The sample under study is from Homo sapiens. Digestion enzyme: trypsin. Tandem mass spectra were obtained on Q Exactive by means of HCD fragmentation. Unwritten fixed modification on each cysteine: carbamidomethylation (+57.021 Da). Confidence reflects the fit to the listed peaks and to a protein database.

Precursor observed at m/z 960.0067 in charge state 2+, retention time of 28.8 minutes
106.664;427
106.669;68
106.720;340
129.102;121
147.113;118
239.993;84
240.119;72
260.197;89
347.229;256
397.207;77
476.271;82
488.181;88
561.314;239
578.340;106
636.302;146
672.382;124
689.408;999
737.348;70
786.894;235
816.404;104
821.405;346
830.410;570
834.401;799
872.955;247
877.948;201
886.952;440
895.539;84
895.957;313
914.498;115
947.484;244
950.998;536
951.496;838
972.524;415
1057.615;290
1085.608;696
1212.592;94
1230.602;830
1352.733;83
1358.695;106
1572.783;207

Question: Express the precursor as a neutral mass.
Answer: Multiplying (m/z − 1.00728) by 2 gives a neutral mass of 1917.999 Da.

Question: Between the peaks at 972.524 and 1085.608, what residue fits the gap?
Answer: Observed difference: 113.084. Matching residue: leucine or isoleucine (L/I). Residue mass: 113.084.

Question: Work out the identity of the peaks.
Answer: 147.113 -> y1, 260.197 -> y2, 347.229 -> y3, 476.271 -> y4, 636.302 -> y5, 737.348 -> y6, 834.401 -> y7, 947.484 -> y8, 1230.602 -> y11, 1358.695 -> y12, 561.314 -> b5, 689.408 -> b6, 972.524 -> b9, 1085.608 -> b10, 1572.783 -> b14, 786.894 -> b14(2+), 830.410 -> b15(2+), 886.952 -> b16(2+), 129.102 -> y1-H2O, 1212.592 -> y11-H2O, 872.955 -> y16-H2O(2+), 672.382 -> b6-NH3, 821.405 -> b15-H2O(2+), 877.948 -> b16-H2O(2+), 1057.615 -> a10, 950.998 -> p-H2O(2+), 951.496 -> p-NH3(2+), 397.207 -> internal PGEL, 488.181 -> internal PTCE

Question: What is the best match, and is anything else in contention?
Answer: RYAGLKPGELPTCESLK
Reliability: high